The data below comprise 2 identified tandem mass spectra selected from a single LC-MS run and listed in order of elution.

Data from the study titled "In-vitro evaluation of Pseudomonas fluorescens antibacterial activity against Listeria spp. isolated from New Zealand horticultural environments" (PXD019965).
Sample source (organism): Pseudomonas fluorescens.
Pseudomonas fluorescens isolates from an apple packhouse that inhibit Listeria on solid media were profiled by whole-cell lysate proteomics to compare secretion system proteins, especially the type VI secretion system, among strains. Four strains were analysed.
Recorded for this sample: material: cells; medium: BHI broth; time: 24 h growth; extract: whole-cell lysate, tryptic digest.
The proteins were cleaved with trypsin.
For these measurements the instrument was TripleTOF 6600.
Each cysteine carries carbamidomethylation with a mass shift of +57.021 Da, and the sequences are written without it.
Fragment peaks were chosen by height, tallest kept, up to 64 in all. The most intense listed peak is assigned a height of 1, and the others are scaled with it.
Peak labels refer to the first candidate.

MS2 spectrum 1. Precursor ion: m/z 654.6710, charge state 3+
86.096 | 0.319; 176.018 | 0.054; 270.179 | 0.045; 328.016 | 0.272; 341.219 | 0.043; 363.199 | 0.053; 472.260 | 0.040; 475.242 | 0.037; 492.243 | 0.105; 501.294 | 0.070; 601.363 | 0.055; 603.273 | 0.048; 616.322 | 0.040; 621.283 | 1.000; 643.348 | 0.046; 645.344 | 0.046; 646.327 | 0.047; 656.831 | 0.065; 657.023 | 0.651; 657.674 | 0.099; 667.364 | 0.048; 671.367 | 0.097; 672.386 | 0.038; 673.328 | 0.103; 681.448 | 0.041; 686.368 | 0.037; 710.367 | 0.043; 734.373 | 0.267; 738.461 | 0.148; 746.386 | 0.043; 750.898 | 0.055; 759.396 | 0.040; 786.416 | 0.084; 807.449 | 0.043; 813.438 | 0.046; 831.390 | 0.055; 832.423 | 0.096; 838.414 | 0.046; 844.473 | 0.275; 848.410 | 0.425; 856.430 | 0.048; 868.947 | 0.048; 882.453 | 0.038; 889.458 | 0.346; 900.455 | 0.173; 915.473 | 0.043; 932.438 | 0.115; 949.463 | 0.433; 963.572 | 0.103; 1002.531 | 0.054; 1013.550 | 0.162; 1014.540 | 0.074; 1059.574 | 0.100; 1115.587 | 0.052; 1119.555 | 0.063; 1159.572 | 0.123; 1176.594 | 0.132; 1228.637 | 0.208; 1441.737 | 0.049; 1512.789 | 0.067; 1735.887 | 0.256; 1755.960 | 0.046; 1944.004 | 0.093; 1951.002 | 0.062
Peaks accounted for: y5 621.283, y8 949.463, y7 848.410, imm L/I 86.096, y6 734.373, b14 1228.637, b11 900.455, b12 1013.550, y11 1176.594, y11-NH3 1159.572, y8-NH3 932.438, y4 492.243, b8 673.328, b9 786.416, y10 1119.555, y7-NH3 831.390, y3 363.199, y5-H2O 603.273, y12++ 645.344, y17-NH3++ 838.414, b3 270.179, b4 341.219, b5 472.260, b7 616.322, b11-H2O 882.453, y8++ 475.242
Candidates, best first:
  IGVAMGSGIGGLTNIEETSR, probability 99%
Elemental formula: C81H140N24O30S | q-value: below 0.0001

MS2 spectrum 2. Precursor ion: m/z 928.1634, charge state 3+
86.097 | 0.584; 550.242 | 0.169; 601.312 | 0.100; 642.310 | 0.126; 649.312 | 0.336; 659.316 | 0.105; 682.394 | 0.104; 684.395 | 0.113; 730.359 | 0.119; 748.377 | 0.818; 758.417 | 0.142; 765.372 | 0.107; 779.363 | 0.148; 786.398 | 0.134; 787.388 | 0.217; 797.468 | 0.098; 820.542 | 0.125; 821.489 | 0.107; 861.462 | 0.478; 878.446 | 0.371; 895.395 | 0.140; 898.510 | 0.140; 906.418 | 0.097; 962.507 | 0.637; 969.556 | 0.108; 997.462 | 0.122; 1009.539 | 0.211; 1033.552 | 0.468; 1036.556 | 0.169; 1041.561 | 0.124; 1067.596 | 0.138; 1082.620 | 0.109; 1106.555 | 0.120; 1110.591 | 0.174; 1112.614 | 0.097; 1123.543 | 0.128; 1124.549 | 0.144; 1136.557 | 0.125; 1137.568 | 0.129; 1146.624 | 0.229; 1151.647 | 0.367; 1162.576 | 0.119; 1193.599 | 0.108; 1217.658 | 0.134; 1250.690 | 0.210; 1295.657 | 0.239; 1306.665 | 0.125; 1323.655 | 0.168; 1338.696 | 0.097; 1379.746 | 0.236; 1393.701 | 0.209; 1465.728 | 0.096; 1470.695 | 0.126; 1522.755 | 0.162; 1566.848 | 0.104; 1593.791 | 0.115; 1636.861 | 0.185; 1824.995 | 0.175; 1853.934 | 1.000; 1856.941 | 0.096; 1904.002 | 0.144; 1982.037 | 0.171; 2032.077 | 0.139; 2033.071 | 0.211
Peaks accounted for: y6 748.377, y8 962.507, imm L/I 86.097, y7 861.462, y9 1033.552, b11 1151.647, y5 649.312, b25-H2O++ 1295.657, b13 1379.746, y10 1146.624, b20-NH3++ 1009.539, b12 1250.690, b16 1636.861, y4 550.242, b19-H2O 1904.002, y8-CH4SO 898.510, b21++ 1067.596, y11 1217.658, b8 820.542, y9-CH4SO 969.556, y7-CH4SO 797.468
Candidates, best first:
  AGRPLLIVSEDVEGEALATLVVNNM(+15.99)R, probability 90%
Elemental formula: C119H204N34O40S | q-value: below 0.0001 | Species: Pseudomonas fluorescens